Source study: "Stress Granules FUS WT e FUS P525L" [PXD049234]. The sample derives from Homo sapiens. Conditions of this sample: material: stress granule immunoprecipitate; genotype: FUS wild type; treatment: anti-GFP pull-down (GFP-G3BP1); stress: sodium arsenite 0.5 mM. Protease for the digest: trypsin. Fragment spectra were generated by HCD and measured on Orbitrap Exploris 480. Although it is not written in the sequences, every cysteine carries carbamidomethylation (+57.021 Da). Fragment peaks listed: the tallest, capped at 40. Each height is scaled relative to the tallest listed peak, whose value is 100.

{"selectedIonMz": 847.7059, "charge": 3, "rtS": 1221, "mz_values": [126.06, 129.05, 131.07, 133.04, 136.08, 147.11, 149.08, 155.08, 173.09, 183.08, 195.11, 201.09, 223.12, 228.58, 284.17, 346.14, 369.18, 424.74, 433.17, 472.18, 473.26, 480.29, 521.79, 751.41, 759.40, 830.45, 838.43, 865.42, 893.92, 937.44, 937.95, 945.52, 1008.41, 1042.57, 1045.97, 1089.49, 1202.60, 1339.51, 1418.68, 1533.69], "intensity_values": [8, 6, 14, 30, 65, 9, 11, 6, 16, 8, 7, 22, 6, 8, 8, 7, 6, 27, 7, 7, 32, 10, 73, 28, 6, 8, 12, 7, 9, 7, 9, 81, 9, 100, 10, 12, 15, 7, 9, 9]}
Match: EAYSGCSGPVDSECPPPPSSPVHK
ID confidence: confident, 99%
Could also be: none
Monoisotopic mass: 2540.0948 Da
Bond coverage: 16 of 23
Precursor neutral mass: 2540.096 Da
Order taken from the database: E1-A2, G5-C6, P9-V10, S12-E13, P18-S20, P21-V22
Assigned peaks:
147.11  y1
284.17  y2
480.29  y4
751.41  y7
424.74  y8^2
945.52  y9
473.26  y9^2
1042.57  y10
521.79  y10^2
1202.60  y11
1418.68  y13
1533.69  y14
865.42  y16^2
893.92  y17^2
937.44  y18^2
1045.97  y20^2
1089.49  y21^2
201.09  b2
1008.41  b10
1339.51  b13
830.45  y8-H2O
183.08  b2-H2O
346.14  b3-H2O
433.17  b4-H2O
173.09  a2
155.08  GP internal
195.11  PP internal
369.18  GPVD internal
133.04  imm. C(cam)
136.08  imm. Y
937.95  y18^2 iso1